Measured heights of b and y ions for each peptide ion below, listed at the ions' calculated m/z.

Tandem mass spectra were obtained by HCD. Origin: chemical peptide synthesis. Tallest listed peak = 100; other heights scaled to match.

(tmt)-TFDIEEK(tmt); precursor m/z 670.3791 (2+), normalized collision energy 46
mz:331.22 int:33 b1
mz:376.28 int:28 y1
mz:478.29 int:12 b2
mz:505.32 int:17 y2
mz:593.31 int:100 b3
mz:634.36 int:13 y3
mz:706.40 int:6 b4
mz:747.45 int:10 y4
mz:835.44 int:7 b5
mz:862.47 int:2 y5
mz:964.48 int:2 b6
mz:1009.54 int:2 y6

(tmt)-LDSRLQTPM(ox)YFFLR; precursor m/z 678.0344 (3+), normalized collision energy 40
mz:175.12 int:90 y1
mz:288.20 int:6 y2
mz:343.25 int:31 b1
mz:351.21 int:17 b4²⁺
mz:407.75 int:5 b5²⁺
mz:435.27 int:8 y3
mz:458.28 int:100 b2
mz:471.78 int:8 b6²⁺
mz:522.31 int:20 b7²⁺
mz:545.31 int:12 b3
mz:570.83 int:5 b8²⁺
mz:582.34 int:12 y4
mz:644.35 int:12 b9²⁺
mz:701.41 int:3 b4
mz:725.88 int:7 b10²⁺
mz:744.40 int:5 y11²⁺
mz:745.40 int:30 y5
mz:929.49 int:8 b13²⁺

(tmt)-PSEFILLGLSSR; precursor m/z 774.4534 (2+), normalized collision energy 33
mz:175.12 int:95 y1
mz:349.18 int:25 y3
mz:414.26 int:20 b2
mz:519.29 int:54 y5
mz:543.30 int:84 b3
mz:690.37 int:57 b4
mz:745.46 int:60 y7
mz:803.45 int:91 b5
mz:916.53 int:100 b6
mz:1005.61 int:78 y9
mz:1029.62 int:64 b7
mz:1086.64 int:68 b8
mz:1134.65 int:21 y10
mz:1199.72 int:28 b9

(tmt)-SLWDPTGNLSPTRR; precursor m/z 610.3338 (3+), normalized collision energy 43
mz:166.11 int:2 y2²⁺
mz:175.12 int:94 y1
mz:265.16 int:10 y4²⁺
mz:308.68 int:12 y5²⁺
mz:317.20 int:58 b1
mz:331.22 int:3 y2
mz:422.24 int:3 y7²⁺
mz:430.29 int:62 b2
mz:450.75 int:8 y8²⁺
mz:529.32 int:10 y4
mz:549.80 int:57 y10²⁺
mz:616.37 int:26 b3
mz:729.44 int:3 y6
mz:731.39 int:100 b4
mz:827.94 int:1 b13²⁺
mz:828.45 int:4 b5
mz:843.48 int:1 y7
mz:900.50 int:2 y8
mz:986.51 int:3 b7
mz:1001.55 int:1 y9
mz:1098.60 int:1 y10
mz:1100.56 int:2 b8